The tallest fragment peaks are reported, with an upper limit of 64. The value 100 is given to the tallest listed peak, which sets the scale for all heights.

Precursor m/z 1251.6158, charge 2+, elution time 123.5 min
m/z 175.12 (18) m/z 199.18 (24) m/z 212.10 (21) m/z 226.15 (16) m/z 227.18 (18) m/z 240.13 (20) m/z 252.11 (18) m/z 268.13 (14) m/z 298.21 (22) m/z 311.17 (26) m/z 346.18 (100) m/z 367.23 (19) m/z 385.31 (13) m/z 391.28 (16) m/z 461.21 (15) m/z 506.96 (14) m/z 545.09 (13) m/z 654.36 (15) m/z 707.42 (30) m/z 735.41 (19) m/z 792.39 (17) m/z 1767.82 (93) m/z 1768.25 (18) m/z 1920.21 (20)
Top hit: LLASVNHPNVVC[+57.0215]YNEAFLDGNR
Certainty: 90%
Lower-ranked matches: n/a
Modifications: carbamidomethylation on C12; Calculated monoisotopic mass: 2501.2121 Da; Intensity explained: 74%; Bond coverage: 7 of 21; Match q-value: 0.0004; Order not shown by the fragments: S4-H7, P8-E15, A16-L18, G20-N21
Fragment annotation:
  175.12 y1
  199.18 a2
  212.10 int(PN)
  227.18 b2
  252.11 int(NH)
  298.21 b3
  311.17 int(PNV)
  346.18 y3
  367.23 b4-H2O
  461.21 y4
  707.42 a7
  735.41 b7
  792.39 y7
  1767.82 y15

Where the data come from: Sample origin: Chlamydomonas reinhardtii. Recorded for this sample: strain: M32; genotype: wild type; material: isolated cilia. Cleaved with trypsin. Instrument and fragmentation method: Q Exactive HF, HCD.